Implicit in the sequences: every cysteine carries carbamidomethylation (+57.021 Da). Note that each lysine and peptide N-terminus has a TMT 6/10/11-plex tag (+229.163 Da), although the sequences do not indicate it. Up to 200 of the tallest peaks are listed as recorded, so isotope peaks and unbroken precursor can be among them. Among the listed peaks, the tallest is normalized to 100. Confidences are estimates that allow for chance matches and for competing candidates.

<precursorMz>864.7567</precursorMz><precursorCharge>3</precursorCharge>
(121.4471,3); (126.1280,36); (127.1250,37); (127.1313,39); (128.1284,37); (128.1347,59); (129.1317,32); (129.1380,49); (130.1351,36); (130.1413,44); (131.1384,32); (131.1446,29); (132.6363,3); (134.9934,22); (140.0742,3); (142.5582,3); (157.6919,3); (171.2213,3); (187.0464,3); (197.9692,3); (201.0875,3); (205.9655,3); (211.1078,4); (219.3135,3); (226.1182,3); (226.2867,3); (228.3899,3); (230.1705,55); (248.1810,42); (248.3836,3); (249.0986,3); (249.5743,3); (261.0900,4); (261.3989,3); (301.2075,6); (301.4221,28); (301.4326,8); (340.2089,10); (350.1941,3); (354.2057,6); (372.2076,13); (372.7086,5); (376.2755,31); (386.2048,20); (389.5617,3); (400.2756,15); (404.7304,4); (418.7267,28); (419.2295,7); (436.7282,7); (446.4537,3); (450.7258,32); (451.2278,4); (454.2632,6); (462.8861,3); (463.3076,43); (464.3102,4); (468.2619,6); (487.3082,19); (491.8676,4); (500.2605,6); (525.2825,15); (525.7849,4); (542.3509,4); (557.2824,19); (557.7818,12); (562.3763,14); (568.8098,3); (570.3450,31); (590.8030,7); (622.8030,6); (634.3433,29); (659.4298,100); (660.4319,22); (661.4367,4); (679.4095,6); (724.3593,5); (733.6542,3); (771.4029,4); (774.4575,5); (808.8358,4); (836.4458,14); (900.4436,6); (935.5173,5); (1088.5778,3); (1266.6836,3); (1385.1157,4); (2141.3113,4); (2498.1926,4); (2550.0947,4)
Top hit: AVSM[+15.9949]HEVNMEMAENDPVSK [almost certain, 99%]
PTMs: oxidation on M4
Chemical formula: C102[13C]8H180N26[15N]2O37S3
Calculated mass: 2591.2435 Da
Mass error: +1.8 ppm
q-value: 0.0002
Observed mass: 2591.248 Da
Fragment ions: reporter 126.13 | reporter 127.13 | reporter 127.13 | reporter 128.13 | reporter 128.13 | reporter 129.13 | reporter 129.14 | reporter 130.14 | reporter 130.14 | reporter 131.14 | reporter 131.14 | internal-AE 201.09 | intact tag 230.17 | internal-ME 261.09 | b1 301.21 | y1 376.28 | b5^2+ 386.20 | b2 400.28 | b6^2+ 450.73 | b6^2+ isotope 451.23 | y2 463.31 | y2 isotope 464.31 | b3 487.31 | b7^2+ 500.26 | b8^2+ 557.28 | b8^2+ isotope 557.78 | y3 562.38 | b4-CH4SO 570.35 | b9^2+ 622.80 | b4 634.34 | y4 659.43 | y4 isotope 660.43 | y4 2nd isotope 661.44 | b5 771.40 | y5 774.46 | b6-CH4SO 836.45 | b6 900.44 | b7-CH4SO 935.52 | y8 1088.58

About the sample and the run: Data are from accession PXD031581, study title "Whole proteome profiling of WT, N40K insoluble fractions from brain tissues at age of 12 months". Sampled organism(s): Mus musculus. Peptides were generated by digestion with trypsin. Instrument: Q Exactive HF, HCD.